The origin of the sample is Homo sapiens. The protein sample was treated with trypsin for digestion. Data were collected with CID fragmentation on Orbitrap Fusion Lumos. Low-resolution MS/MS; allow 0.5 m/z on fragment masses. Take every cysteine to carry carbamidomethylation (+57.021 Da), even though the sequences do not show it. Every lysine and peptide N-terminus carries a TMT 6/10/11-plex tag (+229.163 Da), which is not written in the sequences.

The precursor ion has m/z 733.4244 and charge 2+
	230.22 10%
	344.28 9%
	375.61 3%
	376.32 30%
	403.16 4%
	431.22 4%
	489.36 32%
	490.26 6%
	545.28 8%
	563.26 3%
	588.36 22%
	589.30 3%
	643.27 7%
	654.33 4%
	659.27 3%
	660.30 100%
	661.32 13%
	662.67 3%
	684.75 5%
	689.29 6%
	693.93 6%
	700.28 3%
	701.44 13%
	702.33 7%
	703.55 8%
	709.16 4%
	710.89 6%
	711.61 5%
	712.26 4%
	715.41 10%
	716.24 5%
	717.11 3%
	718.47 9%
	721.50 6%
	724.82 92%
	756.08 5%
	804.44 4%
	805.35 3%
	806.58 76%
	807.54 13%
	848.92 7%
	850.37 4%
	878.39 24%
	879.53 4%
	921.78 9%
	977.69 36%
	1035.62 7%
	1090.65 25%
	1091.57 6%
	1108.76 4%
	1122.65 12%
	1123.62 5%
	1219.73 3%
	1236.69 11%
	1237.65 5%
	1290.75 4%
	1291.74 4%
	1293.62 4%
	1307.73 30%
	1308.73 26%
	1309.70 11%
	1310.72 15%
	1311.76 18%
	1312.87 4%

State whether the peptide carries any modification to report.
No modification to report.

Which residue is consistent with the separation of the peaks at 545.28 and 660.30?
The gap equals 115.02 and corresponds to aspartate (D), which has a residue mass of 115.03.

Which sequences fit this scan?
NSNDAFVLK
Conf.: 98%
Could also be: none close

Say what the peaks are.
376.32: y1, 489.36: y2, 588.36: y3, 806.58: y5, 921.78: y6, 1035.62: y7, 1122.65: y8, 344.28: b1, 431.22: b2, 545.28: b3, 660.30: b4, 878.39: b6, 977.69: b7, 1090.65: b8, 718.47: y4-NH3, 643.27: b4-NH3, 724.82: precursor-H2O²⁺, 490.26: y2 13C, 589.30: y3 13C, 661.32: b4 13C, 807.54: y5 13C, 879.53: b6 13C, 1091.57: b8 13C, 1123.62: y8 13C

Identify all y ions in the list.
y1, y2, y3, y5, y6, y7 and y8.

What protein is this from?
Gelsolin (GSN, P06396), residues 589 to 597 (other genes whose proteins hold it: 1).